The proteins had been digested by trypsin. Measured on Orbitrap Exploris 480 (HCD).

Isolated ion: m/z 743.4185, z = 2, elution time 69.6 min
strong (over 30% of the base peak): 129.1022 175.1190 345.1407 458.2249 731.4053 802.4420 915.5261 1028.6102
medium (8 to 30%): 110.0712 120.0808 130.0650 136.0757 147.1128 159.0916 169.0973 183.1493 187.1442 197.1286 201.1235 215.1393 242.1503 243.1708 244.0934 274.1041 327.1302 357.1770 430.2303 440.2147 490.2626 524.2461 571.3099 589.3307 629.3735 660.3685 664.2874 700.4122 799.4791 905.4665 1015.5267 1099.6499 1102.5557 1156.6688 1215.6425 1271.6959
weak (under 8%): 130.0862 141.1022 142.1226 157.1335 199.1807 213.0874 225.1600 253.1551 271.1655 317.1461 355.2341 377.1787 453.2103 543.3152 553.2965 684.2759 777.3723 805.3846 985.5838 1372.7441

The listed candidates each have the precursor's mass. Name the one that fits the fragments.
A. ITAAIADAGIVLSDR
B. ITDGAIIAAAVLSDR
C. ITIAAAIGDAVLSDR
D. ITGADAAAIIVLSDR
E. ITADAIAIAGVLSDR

B, namely ITDGAIIAAAVLSDR. Matched b and y ions per candidate: 7 for A, 16 for B, 8 for C, 9 for D and 8 for E.

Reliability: 99%
Peak identities:
mz,ion
175.1190,y1
187.1442,a2
197.1286,b2-H2O
201.1235,LS internal
215.1393,b2
242.1503,GAI internal
244.0934,DGA internal
274.1041,TDG internal
345.1407,TDGA internal
355.2341,GAII internal
357.1770,DGAI internal
377.1787,y3
430.2303,a5
440.2147,b5-H2O
458.2249,b5
490.2626,y4
543.3152,a6
553.2965,b6-H2O
571.3099,b6
589.3307,y5
660.3685,y6
731.4053,y7
802.4420,y8
915.5261,y9
1028.6102,y10
1099.6499,y11
1156.6688,y12
1271.6959,y13
1372.7441,y14